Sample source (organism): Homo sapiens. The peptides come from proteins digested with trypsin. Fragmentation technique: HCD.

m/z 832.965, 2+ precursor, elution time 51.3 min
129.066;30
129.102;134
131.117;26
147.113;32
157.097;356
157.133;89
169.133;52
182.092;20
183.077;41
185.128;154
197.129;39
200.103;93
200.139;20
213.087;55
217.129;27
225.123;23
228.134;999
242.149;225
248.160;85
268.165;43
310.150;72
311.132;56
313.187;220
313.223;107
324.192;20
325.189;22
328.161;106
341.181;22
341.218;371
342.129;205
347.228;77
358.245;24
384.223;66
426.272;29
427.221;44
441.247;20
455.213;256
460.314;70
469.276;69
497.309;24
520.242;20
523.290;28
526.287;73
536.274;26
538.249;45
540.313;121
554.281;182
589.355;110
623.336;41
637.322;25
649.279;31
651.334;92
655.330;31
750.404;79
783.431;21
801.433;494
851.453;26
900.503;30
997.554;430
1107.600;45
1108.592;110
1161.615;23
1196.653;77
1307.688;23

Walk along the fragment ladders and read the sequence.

The precursor appears at m/z 832.965 with charge 2+; its neutral mass is 1663.915 Da.

y series, read from the C-terminus, beginning at water plus a proton (19.018):
y1 147.113: +128.095 = K
y2 248.160: +101.047 = T
y3 347.228: +99.068 = V
y4 460.314: +113.086 = L/I
y5 589.355: +129.041 = E
y7 801.433: +212.078 = maybe D + P; order not shown
y8 900.503: +99.070 = V
y9 997.554: +97.051 = P
y11 1196.653: +199.099 = maybe A + Q; order not shown
The gap from the last y ion to the whole peptide (MH+) is 468.27, which corresponds to residues left unassigned

The b-ion series, read from the N-terminus, with a start of 1.007 (one proton):
b 157.097: +156.090 = maybe R, or G + V; order not shown
b 228.134: +71.037 = A
b 341.218: +113.084 = L/I
b 469.276: +128.058 = Q
b 540.313: +71.037 = A

From b 540.313, y 997.554 and the neutral mass: 128.06 = Q

What the steps support is <gap 156.090>ALQAQPV<gap 212.078>ELVTK; they leave the rest open. Each L may be isoleucine.

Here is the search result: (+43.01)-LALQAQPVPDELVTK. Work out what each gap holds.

(+43.01)-L weighs 156.090, for the gap of 156.090.
PD weighs 212.080, for the gap of 212.078.
Whole peptide: calculated 1663.914 Da, measured 1663.915.

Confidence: confident, 99%
Ion assignments:
* 129.102 = a1
* 147.113 = y1
* 157.097 = b1
* 157.133 = int AL-CO
* 169.133 = int PV-CO
* 185.128 = int AL
* 197.129 = int PV
* 200.103 = int QA
* 200.139 = a2
* 213.087 = int PD
* 228.134 = b2
* 242.149 = int LQ
* 248.160 = y2
* 313.187 = int ALQ
* 313.223 = a3
* 325.189 = int QPV
* 328.161 = int QAQ
* 341.218 = b3
* 342.129 = int PDE
* 347.228 = y3
* 384.223 = int ALQA
* 441.247 = int LQAQ
* 455.213 = int PDEL
* 460.314 = y4
* 469.276 = b4
* 523.290 = b5-NH3
* 538.249 = int PVPDE
* 540.313 = b5
* 554.281 = int PDELV
* 589.355 = y5
* 651.334 = int PVPDEL
* 655.330 = int PDELVT
* 783.431 = y7-H2O
* 801.433 = y7
* 900.503 = y8
* 997.554 = y9
* 1107.600 = y10-H2O
* 1108.592 = y10-NH3
* 1196.653 = y11
* 1307.688 = y12-NH3